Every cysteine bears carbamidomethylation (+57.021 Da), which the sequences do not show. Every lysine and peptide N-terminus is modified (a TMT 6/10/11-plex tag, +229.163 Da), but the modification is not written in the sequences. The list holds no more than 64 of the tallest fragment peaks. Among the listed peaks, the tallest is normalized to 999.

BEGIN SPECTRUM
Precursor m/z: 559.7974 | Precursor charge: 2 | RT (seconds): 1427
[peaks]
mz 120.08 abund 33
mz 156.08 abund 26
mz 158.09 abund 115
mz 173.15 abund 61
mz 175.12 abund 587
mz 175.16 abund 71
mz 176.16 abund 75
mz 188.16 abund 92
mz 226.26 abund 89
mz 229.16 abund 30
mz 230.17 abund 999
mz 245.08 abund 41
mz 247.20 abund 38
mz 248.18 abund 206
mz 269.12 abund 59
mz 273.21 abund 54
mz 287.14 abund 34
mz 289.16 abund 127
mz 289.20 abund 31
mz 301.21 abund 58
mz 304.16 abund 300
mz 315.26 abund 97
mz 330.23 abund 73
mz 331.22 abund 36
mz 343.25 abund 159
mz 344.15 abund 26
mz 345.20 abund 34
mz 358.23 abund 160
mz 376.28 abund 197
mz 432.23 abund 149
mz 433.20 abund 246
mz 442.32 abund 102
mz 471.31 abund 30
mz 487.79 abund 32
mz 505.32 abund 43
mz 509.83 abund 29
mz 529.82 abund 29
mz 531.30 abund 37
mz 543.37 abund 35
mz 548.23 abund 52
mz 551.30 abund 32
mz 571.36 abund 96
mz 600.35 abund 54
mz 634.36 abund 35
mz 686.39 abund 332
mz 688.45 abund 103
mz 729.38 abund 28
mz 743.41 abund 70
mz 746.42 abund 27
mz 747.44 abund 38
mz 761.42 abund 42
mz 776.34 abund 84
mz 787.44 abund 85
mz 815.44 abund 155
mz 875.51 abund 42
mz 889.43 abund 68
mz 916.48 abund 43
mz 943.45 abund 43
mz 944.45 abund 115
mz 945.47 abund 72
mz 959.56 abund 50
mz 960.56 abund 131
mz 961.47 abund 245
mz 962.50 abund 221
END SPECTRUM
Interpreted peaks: {"intact tag": 230.17, "y1": 175.12, "b4": 686.39, "y2": 304.16, "y3": 433.20, "b1": 343.25, "b5": 815.44, "y1-NH3": 158.09, "b2": 442.32, "a1": 315.26, "b3": 571.36, "a5": 787.44, "y6": 776.34, "y4": 548.23, "a3": 543.37, "y2-NH3": 287.14, "internal VED": 344.15}
Peptide call: LVEDEER [confident]
Modified residues: only the fixed ones
Chemical formula: C44[13C]4H80N11[15N]O18
Error: -1.4 ppm
Bonds covered: 6 of 6
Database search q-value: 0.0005
Protein: Cytoplasmic dynein 1 heavy chain 1 (DYNC1H1, Q14204)
Protein positions: 2837-2843
Taxon: Homo sapiens
Observed mass: 1117.580 Da

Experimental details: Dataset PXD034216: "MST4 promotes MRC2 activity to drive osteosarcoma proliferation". Organism of origin: Homo sapiens. Conditions of this sample: strain: SaOS-2; material: osteosarcoma cells; tmt mix: MST4 overexpression and empty vector control, three replicates each. The peptides come from proteins digested with trypsin. For these measurements the instrument was Orbitrap Fusion and fragmentation was done by HCD.